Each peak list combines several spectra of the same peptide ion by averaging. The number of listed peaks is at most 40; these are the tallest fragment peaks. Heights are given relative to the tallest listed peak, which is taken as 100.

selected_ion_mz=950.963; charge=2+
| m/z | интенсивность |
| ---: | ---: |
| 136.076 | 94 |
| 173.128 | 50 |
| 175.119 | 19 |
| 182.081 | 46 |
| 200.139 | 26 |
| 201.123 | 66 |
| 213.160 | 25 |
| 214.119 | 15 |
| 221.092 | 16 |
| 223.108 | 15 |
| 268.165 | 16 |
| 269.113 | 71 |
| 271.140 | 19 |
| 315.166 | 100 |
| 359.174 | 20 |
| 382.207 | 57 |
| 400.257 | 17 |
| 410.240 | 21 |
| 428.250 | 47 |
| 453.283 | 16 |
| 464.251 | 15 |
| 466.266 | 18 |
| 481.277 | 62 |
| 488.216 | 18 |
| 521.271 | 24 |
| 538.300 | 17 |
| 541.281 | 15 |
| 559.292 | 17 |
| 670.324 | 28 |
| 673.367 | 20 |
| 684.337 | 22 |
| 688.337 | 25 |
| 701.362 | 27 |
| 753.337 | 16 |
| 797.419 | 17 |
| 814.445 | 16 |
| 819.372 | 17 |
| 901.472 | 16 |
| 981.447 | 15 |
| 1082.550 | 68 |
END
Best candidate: SINLMEMPGLNVGYLSY, very strong, 99%
Modifications: none
Chemical formula: C85H133N19O26S2
Share of listed intensity explained: 75%
Cleavages seen: 8 of 16
Order not fixed by the main ion series: S1-I2, P8-L15
Peak annotations: 315.166 -> b3+ | 136.076 -> immonium Y | 269.113 -> y2+ | 1082.550 -> y10+ | 201.123 -> b2+ | 481.277 -> internal PGLNV | 382.207 -> internal PGLN | 173.128 -> a2+ | 428.250 -> b4+ | 182.081 -> y1+ | 670.324 -> b6-H2O+ | 688.337 -> b6+ | 410.240 -> b4-H2O+ | 359.174 -> internal NLM | 271.140 -> internal NVG | 488.216 -> internal NLME | 559.292 -> b5+ | 538.300 -> internal PGLNVG | 819.372 -> b7+ | 400.257 -> a4+ | 268.165 -> internal PGL | 221.092 -> internal GY | 214.119 -> internal NV | 541.281 -> b5-H2O+

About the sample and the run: Sampled organism(s): Escherichia coli. Dissociation method: HCD.